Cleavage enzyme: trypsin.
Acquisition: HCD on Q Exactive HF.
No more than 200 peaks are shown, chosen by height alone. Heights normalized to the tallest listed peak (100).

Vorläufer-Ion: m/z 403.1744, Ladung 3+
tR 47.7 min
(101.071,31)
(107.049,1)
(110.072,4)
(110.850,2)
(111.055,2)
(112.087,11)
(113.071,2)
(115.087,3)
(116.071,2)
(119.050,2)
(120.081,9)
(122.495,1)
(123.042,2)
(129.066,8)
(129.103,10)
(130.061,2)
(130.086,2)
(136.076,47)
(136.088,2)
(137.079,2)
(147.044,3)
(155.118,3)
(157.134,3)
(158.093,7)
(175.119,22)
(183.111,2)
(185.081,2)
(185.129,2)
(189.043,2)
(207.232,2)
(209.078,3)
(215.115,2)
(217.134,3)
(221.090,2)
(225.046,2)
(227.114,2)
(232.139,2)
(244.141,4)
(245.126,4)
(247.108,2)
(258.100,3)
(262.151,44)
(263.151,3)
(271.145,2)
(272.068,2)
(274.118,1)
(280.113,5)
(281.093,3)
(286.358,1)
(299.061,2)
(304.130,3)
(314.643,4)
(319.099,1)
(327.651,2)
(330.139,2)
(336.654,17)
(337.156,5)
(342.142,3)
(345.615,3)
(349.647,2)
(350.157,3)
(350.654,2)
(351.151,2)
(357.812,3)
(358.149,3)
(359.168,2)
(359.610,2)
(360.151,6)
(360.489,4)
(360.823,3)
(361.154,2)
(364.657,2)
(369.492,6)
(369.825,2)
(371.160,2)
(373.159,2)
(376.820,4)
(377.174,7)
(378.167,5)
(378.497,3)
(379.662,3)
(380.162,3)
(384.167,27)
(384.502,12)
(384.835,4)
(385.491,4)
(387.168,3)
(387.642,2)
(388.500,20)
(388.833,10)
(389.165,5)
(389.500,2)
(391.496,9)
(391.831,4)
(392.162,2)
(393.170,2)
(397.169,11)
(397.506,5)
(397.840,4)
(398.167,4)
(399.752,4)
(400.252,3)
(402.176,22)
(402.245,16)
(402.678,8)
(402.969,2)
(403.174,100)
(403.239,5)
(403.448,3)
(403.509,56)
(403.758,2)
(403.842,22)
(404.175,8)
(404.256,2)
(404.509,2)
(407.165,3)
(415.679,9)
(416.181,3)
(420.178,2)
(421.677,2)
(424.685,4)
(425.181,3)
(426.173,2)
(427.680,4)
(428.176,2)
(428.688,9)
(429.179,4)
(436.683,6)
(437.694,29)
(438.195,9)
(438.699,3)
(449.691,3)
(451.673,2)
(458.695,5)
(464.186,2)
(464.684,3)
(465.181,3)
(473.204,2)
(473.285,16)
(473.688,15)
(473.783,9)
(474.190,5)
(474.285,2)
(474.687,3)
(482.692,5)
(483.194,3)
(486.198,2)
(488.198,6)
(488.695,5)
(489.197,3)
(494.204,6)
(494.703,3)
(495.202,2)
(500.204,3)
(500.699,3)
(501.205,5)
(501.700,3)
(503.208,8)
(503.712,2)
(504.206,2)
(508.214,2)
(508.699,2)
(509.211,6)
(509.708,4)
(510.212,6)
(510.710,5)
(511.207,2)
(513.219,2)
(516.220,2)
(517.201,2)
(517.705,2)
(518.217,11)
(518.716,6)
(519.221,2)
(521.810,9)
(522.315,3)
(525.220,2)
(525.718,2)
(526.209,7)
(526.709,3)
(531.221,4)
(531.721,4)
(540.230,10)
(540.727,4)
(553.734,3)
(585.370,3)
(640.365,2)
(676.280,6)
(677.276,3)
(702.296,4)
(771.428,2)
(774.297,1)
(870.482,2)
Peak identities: none made
Best match: unknown